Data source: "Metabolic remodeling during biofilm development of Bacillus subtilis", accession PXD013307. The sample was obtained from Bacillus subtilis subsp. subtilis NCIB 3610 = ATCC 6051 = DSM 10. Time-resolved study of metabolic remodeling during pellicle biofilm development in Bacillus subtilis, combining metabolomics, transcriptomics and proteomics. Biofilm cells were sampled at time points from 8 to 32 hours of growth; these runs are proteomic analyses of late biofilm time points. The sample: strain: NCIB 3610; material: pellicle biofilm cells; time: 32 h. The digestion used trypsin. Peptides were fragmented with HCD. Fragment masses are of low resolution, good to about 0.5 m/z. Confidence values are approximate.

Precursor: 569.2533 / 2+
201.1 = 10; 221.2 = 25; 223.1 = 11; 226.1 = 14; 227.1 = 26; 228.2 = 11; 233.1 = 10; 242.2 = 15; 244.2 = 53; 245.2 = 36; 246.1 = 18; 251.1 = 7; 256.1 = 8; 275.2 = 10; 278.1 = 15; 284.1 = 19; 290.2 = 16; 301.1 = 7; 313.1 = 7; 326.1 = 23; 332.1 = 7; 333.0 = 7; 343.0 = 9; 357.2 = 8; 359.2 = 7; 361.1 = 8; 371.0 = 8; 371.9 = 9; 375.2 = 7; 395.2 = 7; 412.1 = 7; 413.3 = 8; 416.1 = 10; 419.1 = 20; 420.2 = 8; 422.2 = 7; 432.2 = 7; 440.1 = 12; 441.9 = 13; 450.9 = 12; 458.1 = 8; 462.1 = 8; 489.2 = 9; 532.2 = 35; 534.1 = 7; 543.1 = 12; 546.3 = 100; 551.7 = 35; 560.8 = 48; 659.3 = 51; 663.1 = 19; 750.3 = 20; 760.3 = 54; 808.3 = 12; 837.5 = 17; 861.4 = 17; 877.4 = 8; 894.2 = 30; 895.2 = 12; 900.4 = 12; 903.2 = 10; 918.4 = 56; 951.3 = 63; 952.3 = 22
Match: WGGSSMIEDR
Confidence: 99%
Mods: none | Chemical formula: C47H72N14O17S | Intensity explained: 30% | Bond coverage: 8 of 9 | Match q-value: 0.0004 | Species: Bacillus subtilis | Measured neutral mass: 1136.492 Da | Residues the ladder does not order: D9-R10
Peak labels: {"y2+ +DR": 290.2, "y3+ +E": 419.1, "y4+ +I": 532.2, "y5+ +M": 663.1, "y5++": 332.1, "y6+ +S": 750.3, "y7+ +S": 837.5, "y8+ +G": 894.2, "y9+ +G": 951.3, "b2+ +WG": 244.2, "b3+ +G": 301.1, "y8-NH3+": 877.4, "b2-H2O+": 226.1, "b4-NH3+": 371.0, "b5-NH3+": 458.1, "y8+ isotope": 895.2, "y9+ isotope": 952.3}